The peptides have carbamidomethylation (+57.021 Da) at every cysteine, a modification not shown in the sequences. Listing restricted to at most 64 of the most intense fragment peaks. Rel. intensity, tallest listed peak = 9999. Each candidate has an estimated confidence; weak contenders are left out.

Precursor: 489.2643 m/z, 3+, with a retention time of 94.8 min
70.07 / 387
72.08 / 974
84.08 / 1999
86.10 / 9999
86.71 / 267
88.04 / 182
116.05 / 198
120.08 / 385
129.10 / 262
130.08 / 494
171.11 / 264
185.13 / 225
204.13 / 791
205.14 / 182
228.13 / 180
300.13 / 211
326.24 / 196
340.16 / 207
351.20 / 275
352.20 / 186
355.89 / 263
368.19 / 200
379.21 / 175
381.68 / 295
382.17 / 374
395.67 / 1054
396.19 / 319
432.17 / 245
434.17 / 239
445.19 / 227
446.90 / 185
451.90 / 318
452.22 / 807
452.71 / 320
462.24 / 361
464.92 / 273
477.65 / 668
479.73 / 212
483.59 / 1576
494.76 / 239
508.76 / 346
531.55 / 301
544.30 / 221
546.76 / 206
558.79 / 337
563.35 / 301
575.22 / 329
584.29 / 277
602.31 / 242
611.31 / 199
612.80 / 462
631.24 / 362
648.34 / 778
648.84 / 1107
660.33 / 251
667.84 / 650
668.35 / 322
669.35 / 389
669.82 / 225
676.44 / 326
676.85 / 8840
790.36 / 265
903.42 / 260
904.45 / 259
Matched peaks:
204.13 → y2+ +GK
351.20 → y3+ +F
563.35 → y5+ +IV
676.44 → y6+ +L
648.34 → y12++
676.85 → y13++ +G
171.11 → b2+ +LG
228.13 → b3+ +G
903.42 → b9+
130.08 → y1-NH3+
462.24 → y8-NH3++
611.31 → y11-NH3++
667.84 → y13-H2O++
396.19 → b5-NH3+
483.59 → precursor-NH3+++
326.24 → internal LIV
70.07 → imm(P)
72.08 → imm(V)
84.08 → imm(K-NH3)
86.10 → imm(L/I)
120.08 → imm(F)
648.84 → y12++ isotope
Best match: LGGNALPELIVFGK and a calcium ion in place of two protons (+37.947 Da), position not fixed by the fragments
Reliability: 0.90
Protein: succinate dehydrogenase (sdhA, I3R8D5)
Taxon: Haloferax mediterranei
Neutral mass: 1464.771 Da

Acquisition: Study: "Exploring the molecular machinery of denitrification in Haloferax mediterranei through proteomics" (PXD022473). The sample was sourced from Haloferax mediterranei ATCC 33500. Conditions of this sample: strain: R-4 (ATCC 33500); material: membrane fraction (detergent micelles); genotype: wild type; treatment: anaerobic with 50 mM nitrate (denitrifying); time: 6 days anaerobic incubation; medium: 20% salt water with 0.5% yeast extract; extract: Triton X-100 solubilised membrane proteins; method: reversed-phase peptide LC, positive ESI QTOF, Auto MS/MS. The protease used was trypsin. Fragmentation = CID.